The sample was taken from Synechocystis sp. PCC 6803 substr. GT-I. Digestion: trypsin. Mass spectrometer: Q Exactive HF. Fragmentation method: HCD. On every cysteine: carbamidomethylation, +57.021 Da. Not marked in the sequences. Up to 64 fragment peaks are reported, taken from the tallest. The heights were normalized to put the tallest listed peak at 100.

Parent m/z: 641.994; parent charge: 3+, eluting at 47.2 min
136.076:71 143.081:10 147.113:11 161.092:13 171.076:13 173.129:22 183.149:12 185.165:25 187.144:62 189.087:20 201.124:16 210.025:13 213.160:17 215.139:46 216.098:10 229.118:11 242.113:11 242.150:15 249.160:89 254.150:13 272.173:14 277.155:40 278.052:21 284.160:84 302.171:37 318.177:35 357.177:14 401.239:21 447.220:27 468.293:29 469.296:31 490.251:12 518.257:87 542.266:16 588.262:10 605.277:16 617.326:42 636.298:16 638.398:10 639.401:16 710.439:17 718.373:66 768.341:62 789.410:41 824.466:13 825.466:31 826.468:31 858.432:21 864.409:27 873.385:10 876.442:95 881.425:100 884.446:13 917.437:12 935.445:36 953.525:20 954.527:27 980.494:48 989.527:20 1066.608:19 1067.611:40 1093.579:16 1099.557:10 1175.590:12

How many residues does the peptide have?
19 amino acid residues.

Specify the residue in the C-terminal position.
K, lysine.

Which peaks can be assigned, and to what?
136.076	Imm-Y
147.113	y1
173.129	int. LS-CO
201.124	int. LS
216.098	int. SQ
229.118	int. LD
242.150	int. QL
249.160	a2
277.155	b2
318.177	y3
357.177	int. QLD
447.220	y4
518.257	y5
617.326	y6
636.298	b6
718.373	y7
789.410	y8
858.432	y9-H2O
864.409	b8
876.442	y9
917.437	b9-H2O
935.445	b9
989.527	y10
1175.590	y12

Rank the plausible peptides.
YLSGSQLDALSATVAEGNK (0.99)

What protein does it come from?
C-phycocyanin beta subunit (cpcB, Q54714), residues 18 to 36.

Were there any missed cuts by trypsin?
No missed cleavages.

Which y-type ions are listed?
y1, y3, y4, y5, y6, y7, y8, y9, y10 and y12.

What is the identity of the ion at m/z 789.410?
The signal at m/z 789.410 is annotated y8: the last 8 residues (ATVAEGNK), charge 1+.